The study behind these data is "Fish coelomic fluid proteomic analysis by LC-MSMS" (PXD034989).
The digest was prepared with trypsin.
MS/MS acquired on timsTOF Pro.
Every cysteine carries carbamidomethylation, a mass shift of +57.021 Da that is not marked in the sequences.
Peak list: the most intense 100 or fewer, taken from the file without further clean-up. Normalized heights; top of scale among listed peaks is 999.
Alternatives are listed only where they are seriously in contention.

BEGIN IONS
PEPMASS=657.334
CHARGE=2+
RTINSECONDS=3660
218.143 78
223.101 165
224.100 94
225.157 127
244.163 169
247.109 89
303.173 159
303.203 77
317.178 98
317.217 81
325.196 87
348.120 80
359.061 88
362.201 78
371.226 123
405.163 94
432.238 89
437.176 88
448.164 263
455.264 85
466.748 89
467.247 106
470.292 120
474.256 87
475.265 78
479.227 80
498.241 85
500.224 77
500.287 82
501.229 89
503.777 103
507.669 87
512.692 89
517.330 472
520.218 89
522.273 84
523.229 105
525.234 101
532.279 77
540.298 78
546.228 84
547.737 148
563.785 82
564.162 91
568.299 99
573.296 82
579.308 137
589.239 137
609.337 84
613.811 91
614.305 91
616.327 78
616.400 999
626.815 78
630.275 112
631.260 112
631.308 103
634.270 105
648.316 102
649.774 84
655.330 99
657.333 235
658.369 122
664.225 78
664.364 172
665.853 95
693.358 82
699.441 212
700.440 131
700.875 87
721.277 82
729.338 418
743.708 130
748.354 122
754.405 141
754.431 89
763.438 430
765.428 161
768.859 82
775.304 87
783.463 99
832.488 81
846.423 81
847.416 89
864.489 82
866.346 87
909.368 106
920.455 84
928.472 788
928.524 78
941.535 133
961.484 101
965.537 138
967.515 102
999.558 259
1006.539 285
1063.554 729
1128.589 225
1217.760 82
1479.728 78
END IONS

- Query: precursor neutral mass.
  1312.653 Da. Working: subtract the proton mass 1.00728 from the m/z, then multiply by 2.

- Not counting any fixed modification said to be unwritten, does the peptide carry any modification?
  Yes - oxidation on M6.

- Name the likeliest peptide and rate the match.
  * SYGGWM(+15.99)VSLVAK, confident, 99%

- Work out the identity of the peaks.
  m/z 616.400: y6
m/z 1063.554: y10
m/z 517.330: y5
m/z 763.438: y7
m/z 1006.539: y9
m/z 448.164: int GGWM(+15.99)
m/z 999.558: y10-CH4SO
m/z 657.333: precursor²⁺
m/z 699.441: y7-CH4SO
m/z 700.440: y7-CH4SO isotope
m/z 371.226: int SLVA
m/z 467.247: y8-NH3²⁺ isotope
m/z 503.777: y9²⁺
m/z 648.316: precursor-H2O²⁺
m/z 613.811: y11²⁺
m/z 466.748: y8-NH3²⁺
m/z 520.218: int WM(+15.99)VS
m/z 866.346: b8-H2O
m/z 500.287: y10-CH4SO²⁺
m/z 317.217: y3
m/z 475.265: y8²⁺
m/z 532.279: y10²⁺

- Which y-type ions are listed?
  y3, y5, y6, y7, y8, y9, y10 and y11.